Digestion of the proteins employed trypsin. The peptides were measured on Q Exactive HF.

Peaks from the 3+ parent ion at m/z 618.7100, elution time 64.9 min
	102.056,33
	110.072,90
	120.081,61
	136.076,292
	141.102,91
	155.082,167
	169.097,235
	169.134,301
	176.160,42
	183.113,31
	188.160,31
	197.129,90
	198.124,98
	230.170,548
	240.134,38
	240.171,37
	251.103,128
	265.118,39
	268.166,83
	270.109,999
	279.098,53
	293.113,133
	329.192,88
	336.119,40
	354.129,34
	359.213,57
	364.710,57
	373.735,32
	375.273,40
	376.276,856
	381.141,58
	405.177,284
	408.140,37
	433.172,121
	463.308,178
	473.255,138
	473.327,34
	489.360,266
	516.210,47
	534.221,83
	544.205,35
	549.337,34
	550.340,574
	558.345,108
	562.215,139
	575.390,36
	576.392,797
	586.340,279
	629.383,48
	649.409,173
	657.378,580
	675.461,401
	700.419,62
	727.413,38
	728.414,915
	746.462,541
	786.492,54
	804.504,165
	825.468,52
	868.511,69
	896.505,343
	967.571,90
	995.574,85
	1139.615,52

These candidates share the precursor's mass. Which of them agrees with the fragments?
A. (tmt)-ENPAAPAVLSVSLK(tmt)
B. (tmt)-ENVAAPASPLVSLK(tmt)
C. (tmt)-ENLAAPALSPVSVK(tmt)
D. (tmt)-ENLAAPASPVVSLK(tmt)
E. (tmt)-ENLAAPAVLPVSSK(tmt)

E

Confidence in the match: 99%
Annotated peaks: immonium E = 102.056; int. AP-CO = 141.102; int. AP = 169.097; int. PV-CO = 169.134; int. PV = 197.129; cleaved tag = 230.170; int. AAP = 240.134; int. PAV = 268.166; b(1) = 359.213; y(5)++ = 373.735; y(1) = 376.276; y(2) = 463.308; b(2) = 473.255; y(3) = 550.340; a(3) = 558.345; b(3) = 586.340; a(4) = 629.383; y(4) = 649.409; b(4) = 657.378; a(5) = 700.419; b(5) = 728.414; y(5) = 746.462; b(6) = 825.468; a(7) = 868.511; b(7) = 896.505; b(8) = 995.574